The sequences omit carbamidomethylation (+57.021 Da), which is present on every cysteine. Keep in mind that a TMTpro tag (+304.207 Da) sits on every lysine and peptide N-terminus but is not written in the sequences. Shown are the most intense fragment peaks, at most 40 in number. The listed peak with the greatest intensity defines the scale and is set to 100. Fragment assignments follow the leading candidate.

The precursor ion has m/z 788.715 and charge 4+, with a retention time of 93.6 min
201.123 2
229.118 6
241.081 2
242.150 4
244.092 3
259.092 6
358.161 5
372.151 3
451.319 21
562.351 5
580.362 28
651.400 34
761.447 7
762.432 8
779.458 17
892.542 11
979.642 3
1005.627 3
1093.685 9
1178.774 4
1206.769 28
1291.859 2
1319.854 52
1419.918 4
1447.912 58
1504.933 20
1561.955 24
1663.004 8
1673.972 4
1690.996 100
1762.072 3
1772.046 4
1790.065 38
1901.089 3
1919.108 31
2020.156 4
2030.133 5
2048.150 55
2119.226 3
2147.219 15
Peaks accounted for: 201.12 EV-CO internal, 229.12 EV internal, 241.08 EE-H2O internal, 242.15 LQ internal, 244.09 EN internal, 259.09 EE internal, 358.16 EVE internal, 372.15 QGGE internal, 451.32 y1, 562.35 y2-H2O, 580.36 y2, 651.40 y3, 761.45 y4-H2O, 762.43 y4-NH3, 779.46 y4, 892.54 y5, 979.64 b3, 1005.63 y6, 1093.69 b4, 1178.77 a5, 1206.77 b5, 1291.86 a6, 1319.85 b6, 1419.92 a7, 1447.91 b7, 1504.93 b8, 1561.96 b9, 1663.00 a10, 1673.97 b10-NH3, 1691.00 b10, 1762.07 a11, 1772.05 b11-H2O, 1790.07 b11, 1901.09 b12-H2O, 1919.11 b12, 2020.16 a13, 2030.13 b13-H2O, 2048.15 b13, 2119.23 a14, 2147.22 b14
Candidate: KLENLLQGGEVEEVILQAEK
Probability: 99%
PTMs: only the fixed ones; Theoretical neutral mass: 3150.8322 Da; Matched intensity: 100%; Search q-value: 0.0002; Measured neutral mass: 3150.831 Da; Order not fixed by the main ion series: K1-E3

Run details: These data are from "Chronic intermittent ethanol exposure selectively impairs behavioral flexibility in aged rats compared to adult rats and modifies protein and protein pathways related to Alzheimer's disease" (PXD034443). Biological source: Rattus norvegicus. Sample details: material: hippocampus; time: aged (70 weeks old at start); tmt mix: ethanol gavage and water gavage rats; fraction: 17. The protein sample was treated with trypsin for digestion. Spectrometer: Q Exactive HF.